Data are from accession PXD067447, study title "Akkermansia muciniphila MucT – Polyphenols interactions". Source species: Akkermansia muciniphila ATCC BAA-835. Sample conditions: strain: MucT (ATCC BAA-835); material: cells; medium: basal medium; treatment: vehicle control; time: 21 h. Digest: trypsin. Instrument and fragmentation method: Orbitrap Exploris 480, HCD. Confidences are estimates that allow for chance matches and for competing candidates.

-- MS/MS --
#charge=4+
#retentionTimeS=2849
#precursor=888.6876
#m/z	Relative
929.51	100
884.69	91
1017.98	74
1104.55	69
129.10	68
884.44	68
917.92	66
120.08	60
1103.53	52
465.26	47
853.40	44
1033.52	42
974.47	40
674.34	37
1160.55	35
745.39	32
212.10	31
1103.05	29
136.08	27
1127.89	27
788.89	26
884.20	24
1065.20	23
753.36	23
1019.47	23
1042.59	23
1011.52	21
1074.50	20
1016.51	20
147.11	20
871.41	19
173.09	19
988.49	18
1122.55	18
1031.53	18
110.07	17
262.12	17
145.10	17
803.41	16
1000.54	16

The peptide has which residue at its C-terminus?
Lysine, written K.

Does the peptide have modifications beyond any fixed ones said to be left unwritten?
No, nothing to report.

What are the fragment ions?
147.11 -> y1 +K | 753.36 -> y13^2+ | 853.40 -> y15^2+ +EA | 917.92 -> y16^2+ +E | 974.47 -> y17^2+ +L | 1017.98 -> y18^2+ +S | 1160.55 -> y21^2+ +DGL | 262.12 -> b2 +FN | 1033.52 -> b8 | 1104.55 -> b9 +A | 674.34 -> b11^2+ +KD | 988.49 -> b17^2+ | 1103.05 -> b20^2+ +ASA | 129.10 -> y1-H2O | 120.08 -> imm(F)

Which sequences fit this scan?
1. FNEMERLLAKDGLSLEEASAEAMEARWQQAK (confidence 0.99)

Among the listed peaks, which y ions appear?
y1, y13, y15, y16, y17, y18 and y21.